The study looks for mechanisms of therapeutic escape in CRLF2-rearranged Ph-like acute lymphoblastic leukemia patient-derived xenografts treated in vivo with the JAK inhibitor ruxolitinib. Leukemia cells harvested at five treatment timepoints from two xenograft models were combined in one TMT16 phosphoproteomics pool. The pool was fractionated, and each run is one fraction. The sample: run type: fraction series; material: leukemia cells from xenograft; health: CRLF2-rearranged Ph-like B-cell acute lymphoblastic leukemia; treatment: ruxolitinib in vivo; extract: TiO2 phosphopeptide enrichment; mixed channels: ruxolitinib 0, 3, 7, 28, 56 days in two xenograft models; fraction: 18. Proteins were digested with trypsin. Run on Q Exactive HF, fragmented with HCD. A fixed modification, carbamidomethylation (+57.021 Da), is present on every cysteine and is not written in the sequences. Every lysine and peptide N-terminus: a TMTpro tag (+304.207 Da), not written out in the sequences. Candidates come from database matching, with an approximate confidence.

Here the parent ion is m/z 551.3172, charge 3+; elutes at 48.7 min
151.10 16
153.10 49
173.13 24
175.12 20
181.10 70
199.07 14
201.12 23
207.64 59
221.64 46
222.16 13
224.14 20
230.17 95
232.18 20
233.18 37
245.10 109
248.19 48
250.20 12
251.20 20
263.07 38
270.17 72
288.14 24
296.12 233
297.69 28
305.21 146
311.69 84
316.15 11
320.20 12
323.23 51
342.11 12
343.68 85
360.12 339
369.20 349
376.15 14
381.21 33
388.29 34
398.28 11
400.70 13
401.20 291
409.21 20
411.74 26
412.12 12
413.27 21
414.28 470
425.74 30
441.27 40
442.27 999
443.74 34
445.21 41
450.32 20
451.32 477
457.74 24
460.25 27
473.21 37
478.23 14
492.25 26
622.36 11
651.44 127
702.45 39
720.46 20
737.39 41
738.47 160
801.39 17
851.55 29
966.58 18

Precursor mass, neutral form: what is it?
(m/z − 1.00728) × 3 = 1650.930 Da.

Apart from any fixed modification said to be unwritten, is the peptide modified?
Yes. Present: oxidation on M3.

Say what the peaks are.
451.32 = y1; 651.44 = y3; 738.47 = y4; 851.55 = y5; 966.58 = y6; 442.27 = b1; 221.64 = b1^2; 270.17 = b2^2; 343.68 = b3^2; 801.39 = b4; 401.20 = b4^2; 457.74 = b5^2; 720.46 = y4-H2O; 622.36 = b3-CH4SO; 737.39 = b4-CH4SO; 492.25 = b6-H2O^2; 414.28 = a1; 173.13 = int LS-CO; 201.12 = int LS; 245.10 = int PM[+15.9949]; 263.07 = int M[+15.9949]D; 316.15 = int DLS; 360.12 = int PM[+15.9949]D; 376.15 = int M[+15.9949]DL; 473.21 = int PM[+15.9949]DL; 305.21 = whole tag

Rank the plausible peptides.
  HPM[+15.9949]DLSTVK	0.99

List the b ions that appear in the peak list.
b1, b2, b3, b4 and b5.

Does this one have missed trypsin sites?
None were missed.

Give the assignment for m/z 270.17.
m/z 270.17 corresponds to b2^2, i.e. the first 2 residues (HP), charge 2+.